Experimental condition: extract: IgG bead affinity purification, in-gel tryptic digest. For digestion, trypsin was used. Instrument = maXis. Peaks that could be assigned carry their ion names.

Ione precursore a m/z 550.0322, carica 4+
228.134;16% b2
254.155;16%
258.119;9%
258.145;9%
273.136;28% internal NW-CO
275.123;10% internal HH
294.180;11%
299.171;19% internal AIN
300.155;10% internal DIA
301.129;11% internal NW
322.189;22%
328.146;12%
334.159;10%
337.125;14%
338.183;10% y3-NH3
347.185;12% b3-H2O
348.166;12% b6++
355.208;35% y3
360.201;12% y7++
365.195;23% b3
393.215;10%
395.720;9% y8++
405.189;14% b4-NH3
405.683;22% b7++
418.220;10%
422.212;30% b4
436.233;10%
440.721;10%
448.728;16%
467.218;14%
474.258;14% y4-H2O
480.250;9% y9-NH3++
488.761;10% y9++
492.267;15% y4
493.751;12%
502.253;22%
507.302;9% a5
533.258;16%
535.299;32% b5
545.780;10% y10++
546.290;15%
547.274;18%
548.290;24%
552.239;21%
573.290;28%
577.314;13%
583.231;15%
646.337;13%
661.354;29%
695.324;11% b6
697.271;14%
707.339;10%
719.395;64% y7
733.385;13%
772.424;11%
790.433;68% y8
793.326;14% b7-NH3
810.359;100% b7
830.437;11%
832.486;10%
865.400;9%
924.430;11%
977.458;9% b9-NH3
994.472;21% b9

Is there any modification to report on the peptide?
Yes. Modification entry: carbamidomethylation on C6.

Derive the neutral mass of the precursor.
Mass (neutral) 2196.100 Da, computed as (m/z − 1.00728) × 4.

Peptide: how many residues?
Peptide length = 20 residues.

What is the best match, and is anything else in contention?
LNHGLC(+57.02)DIAINWAGGLHHAK 99%

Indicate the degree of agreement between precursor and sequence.
Expected m/z 550.0325; deviation -0.6 ppm.

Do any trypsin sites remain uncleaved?
The peptide contains none.

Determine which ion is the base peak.
m/z 810.359 corresponds to b7, i.e. the first 7 residues (LNHGLCD), charge 1+.

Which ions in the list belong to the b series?
b2, b3, b4, b5, b6, b7 and b9.